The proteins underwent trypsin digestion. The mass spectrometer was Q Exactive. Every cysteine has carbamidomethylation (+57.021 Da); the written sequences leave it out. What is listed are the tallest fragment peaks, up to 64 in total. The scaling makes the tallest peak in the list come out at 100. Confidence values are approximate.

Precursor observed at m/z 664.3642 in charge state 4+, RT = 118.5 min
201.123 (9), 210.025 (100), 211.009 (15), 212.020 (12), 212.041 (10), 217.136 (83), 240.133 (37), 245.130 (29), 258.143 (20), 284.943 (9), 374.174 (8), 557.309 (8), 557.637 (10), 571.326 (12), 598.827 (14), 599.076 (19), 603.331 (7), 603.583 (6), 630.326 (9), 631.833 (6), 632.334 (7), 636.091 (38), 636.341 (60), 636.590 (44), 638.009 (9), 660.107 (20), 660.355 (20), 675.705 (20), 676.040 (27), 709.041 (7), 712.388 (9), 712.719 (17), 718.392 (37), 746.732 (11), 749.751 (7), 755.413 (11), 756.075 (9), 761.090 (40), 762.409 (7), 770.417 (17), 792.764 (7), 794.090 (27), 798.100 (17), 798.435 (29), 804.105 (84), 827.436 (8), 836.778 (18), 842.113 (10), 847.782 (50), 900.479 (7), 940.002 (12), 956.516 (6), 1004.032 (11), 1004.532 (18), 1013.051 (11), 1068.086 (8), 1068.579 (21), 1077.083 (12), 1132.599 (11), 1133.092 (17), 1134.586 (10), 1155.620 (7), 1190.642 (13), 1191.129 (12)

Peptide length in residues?
Number of residues: 22.

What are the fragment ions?
217.136  a(2)
245.130  b(2)
258.143  y(2)-NH3
374.174  b(3)
557.309  y(14)(3+)
603.331  y(20)(4+)
603.583  y(20)(4+) iso1
630.326  b(5)
636.091  y(21)(4+)
636.341  y(21)(4+) iso1
636.590  y(21)(4+) iso2
638.009  y(16)(3+)
660.107  parent-NH3(4+)
660.355  parent-NH3(4+) iso1
675.705  y(17)(3+)
676.040  y(17)(3+) iso1
709.041  b(17)(3+)
718.392  y(18)(3+)
746.732  b(18)(3+)
761.090  y(19)(3+)
762.409  y(13)-NH3(2+)
770.417  b(19)(3+)
794.090  b(20)(3+)
804.105  y(20)(3+)
836.778  b(21)(3+)
847.782  y(21)(3+)
956.516  y(16)(2+)
1013.051  y(17)(2+)
1068.086  y(18)-H2O(2+)
1068.579  y(18)-NH3(2+)
1077.083  y(18)(2+)
1190.642  b(20)(2+)

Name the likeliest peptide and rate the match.
IMEKQLLEELERQRQAELAAQK [almost certain]